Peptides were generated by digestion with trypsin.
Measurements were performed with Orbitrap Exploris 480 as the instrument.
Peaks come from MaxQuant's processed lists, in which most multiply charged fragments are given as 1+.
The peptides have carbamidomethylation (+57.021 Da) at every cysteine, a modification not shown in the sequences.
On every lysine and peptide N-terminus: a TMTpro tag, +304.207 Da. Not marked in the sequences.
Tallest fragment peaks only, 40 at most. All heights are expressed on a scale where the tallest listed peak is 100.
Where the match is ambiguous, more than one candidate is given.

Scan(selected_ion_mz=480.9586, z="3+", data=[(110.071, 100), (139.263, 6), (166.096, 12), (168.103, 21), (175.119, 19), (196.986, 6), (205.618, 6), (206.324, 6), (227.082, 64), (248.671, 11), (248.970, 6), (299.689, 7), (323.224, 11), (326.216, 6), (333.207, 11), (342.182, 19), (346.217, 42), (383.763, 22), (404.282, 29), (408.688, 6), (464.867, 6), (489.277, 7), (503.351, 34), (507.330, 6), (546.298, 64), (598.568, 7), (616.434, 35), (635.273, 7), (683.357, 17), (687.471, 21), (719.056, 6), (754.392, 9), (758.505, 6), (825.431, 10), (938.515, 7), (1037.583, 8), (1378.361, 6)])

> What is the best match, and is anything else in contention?
VVIAAHGNSIR
P(correct): 99%
Runners-up: -

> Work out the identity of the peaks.
175.119 y1, 489.277 y4, 546.298 y5, 683.357 y6, 342.182 y6++, 754.392 y7, 825.431 y8, 938.515 y9, 1037.583 y10, 404.282 b1, 503.351 b2, 616.434 b3, 687.471 b4, 758.505 b5, 110.071 imm(H)

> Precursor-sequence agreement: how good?
The m/z should be 480.9584 in theory, so the error is +0.4 ppm.

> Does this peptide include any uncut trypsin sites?
The peptide contains none.